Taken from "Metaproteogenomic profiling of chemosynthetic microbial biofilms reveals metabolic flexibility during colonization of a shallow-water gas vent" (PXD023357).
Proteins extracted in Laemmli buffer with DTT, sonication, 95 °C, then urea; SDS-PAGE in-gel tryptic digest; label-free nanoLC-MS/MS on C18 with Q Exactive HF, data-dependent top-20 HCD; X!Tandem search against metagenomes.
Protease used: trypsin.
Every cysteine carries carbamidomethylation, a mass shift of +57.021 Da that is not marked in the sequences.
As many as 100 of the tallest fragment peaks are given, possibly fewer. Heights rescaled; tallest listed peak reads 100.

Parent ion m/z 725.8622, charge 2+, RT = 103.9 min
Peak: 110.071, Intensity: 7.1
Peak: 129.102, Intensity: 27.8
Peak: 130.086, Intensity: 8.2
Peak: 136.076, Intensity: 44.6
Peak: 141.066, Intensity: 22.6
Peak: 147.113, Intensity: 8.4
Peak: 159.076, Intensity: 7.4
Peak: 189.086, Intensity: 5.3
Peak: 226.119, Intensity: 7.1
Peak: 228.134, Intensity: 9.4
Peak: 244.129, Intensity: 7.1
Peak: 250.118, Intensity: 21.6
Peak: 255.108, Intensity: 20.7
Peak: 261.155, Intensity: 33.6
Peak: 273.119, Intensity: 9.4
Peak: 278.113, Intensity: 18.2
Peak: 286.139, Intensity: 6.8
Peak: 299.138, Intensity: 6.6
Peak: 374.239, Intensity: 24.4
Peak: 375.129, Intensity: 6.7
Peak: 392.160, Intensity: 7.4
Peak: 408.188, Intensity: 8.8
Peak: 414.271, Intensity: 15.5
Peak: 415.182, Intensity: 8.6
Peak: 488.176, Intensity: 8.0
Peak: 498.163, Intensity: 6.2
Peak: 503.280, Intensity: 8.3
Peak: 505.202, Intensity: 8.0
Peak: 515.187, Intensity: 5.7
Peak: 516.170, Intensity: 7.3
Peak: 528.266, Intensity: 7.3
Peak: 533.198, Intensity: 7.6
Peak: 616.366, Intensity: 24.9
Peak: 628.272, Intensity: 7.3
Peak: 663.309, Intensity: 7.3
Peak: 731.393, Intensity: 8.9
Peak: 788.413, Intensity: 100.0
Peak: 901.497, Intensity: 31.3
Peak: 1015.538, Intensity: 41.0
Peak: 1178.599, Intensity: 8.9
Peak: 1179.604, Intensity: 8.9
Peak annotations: y1 = 147.11 | y2 = 261.16 | y3 = 374.24 | y4 = 503.28 | y5 = 616.37 | y6 = 731.39 | y7 = 788.41 | y8 = 901.50 | y9 = 1015.54 | y10 = 1178.60 | b2 = 159.08 | b3 = 273.12 | b6 = 663.31 | y1-H2O = 129.10 | y1-NH3 = 130.09 | y2-NH3 = 244.13 | b2-H2O = 141.07 | b3-H2O = 255.11 | b5-NH3 = 533.20 | int(NL) = 228.13 | int(NY-CO) = 250.12 | int(NY) = 278.11 | int(LGD) = 286.14 | int(GDLQ(+0.98)) = 415.18 | imm. Y = 136.08 | y10 M+1 = 1179.60
Candidate peptides:
- GTNYNLGDLQ(+0.98)LNK	near certain
Elemental formula: C62H99N17O23
Calculated monoisotopic mass: 1449.7100 Da
Precursor mass error: -0.1 ppm
Observed mass: 1449.710 Da
Order taken from the database: G1-T2